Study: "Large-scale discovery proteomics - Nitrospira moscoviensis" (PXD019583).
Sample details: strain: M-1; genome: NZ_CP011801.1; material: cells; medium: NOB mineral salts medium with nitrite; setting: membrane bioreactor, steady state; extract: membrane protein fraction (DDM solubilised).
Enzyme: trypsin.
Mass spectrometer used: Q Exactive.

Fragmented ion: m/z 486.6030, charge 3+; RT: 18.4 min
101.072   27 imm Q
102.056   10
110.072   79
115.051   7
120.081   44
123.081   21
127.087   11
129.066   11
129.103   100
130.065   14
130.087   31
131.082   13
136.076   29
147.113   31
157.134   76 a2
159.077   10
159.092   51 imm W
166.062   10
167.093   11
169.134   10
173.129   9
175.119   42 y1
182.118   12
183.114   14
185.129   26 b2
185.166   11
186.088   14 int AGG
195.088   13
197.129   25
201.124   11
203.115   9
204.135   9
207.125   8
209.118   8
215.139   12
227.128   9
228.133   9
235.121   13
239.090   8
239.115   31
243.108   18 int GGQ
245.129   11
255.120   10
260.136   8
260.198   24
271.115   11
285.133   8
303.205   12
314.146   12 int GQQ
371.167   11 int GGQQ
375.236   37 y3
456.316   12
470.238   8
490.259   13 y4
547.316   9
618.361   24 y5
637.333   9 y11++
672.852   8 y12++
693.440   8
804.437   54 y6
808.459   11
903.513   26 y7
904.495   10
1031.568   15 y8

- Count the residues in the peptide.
  13 residues long.

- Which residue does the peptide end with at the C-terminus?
  Residue: arginine (R).

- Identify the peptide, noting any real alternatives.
  LAGGQQVWKDSLR
Estimated probability: 0.99
Lower-ranked matches: none in contention